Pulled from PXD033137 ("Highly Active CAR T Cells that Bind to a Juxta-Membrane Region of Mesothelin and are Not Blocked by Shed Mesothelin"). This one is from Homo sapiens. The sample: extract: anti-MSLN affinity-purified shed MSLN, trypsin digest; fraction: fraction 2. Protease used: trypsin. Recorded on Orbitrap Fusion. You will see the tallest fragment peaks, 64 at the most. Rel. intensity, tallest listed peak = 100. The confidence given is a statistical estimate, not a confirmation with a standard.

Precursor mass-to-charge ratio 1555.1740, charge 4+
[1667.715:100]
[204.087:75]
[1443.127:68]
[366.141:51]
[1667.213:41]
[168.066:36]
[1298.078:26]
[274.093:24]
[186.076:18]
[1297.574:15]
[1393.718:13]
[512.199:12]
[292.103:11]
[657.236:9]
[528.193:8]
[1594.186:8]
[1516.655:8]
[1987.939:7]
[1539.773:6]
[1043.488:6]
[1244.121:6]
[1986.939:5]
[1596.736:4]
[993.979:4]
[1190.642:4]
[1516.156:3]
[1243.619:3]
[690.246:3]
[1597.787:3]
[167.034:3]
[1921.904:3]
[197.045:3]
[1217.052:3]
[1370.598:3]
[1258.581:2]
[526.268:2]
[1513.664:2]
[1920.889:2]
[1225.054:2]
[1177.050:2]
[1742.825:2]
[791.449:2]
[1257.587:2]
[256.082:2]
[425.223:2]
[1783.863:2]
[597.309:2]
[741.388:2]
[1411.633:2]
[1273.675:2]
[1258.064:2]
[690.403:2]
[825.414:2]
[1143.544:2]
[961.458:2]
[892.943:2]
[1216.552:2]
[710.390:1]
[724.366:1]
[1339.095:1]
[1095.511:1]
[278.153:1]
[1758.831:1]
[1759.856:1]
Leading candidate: none found
Precursor neutral mass: 6216.667 Da